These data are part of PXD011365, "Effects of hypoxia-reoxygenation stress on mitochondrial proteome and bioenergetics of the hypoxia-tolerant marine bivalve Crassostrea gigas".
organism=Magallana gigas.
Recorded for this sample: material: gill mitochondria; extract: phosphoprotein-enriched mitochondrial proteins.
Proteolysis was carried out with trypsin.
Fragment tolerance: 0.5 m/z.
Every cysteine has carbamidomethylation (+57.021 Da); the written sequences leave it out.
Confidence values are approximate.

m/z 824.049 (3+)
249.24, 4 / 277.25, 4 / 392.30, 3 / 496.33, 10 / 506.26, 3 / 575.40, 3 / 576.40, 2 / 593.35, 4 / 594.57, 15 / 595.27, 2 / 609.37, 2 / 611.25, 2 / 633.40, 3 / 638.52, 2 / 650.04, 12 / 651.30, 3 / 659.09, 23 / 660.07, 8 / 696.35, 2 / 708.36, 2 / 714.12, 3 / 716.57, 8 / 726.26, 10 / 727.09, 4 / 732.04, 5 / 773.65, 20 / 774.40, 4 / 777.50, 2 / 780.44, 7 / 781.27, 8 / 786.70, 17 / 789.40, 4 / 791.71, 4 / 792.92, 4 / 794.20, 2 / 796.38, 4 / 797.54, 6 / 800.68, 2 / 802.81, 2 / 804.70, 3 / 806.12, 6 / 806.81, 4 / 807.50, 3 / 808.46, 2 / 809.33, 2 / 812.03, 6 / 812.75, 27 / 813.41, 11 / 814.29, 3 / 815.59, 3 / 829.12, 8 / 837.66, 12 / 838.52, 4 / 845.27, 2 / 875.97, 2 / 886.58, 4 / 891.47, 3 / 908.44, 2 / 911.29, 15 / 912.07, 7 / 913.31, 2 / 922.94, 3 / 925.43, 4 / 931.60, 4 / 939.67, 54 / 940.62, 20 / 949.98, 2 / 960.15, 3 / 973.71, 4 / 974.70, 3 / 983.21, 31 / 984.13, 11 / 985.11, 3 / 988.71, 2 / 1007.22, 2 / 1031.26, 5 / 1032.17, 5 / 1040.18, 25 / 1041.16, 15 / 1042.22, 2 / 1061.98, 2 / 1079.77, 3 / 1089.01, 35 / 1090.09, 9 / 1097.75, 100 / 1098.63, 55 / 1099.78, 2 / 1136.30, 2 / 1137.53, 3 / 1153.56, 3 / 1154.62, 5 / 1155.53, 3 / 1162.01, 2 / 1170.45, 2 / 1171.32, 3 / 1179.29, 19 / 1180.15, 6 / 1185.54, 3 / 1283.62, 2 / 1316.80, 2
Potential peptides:
* IYDNSGFQNDEPVPREPMYAK (99%)
Calculated monoisotopic mass: 2469.1271 Da
Explained intensity: 47%
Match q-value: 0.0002
Stretches of unproven order: N9-D10, P12-V13, P14-E16, P17-K21
Identified fragments: 1097.75 y19 2+, 939.67 y16 2+, 983.21 y17 2+, 1040.18 y18 2+, 659.09 y11 2+, 773.65 y13 2+, 1179.29 y20 2+, 786.70 y20 3+, 911.29 y15 2+, 594.57 y10 2+, 837.66 y14 2+, 496.33 y8 2+, 726.26 y19-H2O 3+, 1154.62 b10, 925.43 b8, 277.25 b2, 249.24 a2, 593.35 b5, 506.26 b4, 392.30 b3, 1155.53 b10 isotope, 1316.80 y11, 609.37 y5, 1283.62 b11